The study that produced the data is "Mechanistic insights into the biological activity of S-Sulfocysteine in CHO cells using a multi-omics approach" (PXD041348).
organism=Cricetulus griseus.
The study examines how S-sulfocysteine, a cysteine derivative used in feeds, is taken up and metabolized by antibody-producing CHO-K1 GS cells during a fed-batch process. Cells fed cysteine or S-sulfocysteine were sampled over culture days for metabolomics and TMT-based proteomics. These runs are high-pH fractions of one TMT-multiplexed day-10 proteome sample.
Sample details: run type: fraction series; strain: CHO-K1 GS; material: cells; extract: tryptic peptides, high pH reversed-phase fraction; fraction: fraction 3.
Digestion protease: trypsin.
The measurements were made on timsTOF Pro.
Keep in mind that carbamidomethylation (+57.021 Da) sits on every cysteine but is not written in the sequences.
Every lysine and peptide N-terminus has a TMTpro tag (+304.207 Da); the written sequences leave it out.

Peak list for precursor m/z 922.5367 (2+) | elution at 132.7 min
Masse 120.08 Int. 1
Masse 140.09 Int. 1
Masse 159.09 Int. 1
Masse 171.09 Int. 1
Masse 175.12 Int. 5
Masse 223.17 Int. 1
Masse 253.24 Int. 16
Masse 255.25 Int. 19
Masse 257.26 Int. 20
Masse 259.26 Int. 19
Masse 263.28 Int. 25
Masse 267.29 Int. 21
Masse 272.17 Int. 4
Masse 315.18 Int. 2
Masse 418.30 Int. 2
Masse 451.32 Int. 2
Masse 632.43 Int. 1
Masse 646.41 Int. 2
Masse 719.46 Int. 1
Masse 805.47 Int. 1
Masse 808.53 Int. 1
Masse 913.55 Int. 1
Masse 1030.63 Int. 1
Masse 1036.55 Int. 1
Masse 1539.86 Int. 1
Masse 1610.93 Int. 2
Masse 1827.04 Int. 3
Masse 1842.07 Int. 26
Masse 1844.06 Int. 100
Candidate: ILTSSDDMLIK 85%; alternatively other 15%
Calculated monoisotopic mass: 1843.0622 Da | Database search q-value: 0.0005 | Observed mass: 1843.059 Da | Specificity: one end was not made by the enzyme | Order not fixed by the main ion series: L2-T3, S5-D7, M8-I10
Labelled peaks: 451.32: y1, 808.53: y4, 418.30: b1, 632.43: b3, 719.46: b4, 1036.55: b7, 913.55: parent-H2O++, 1844.06: parent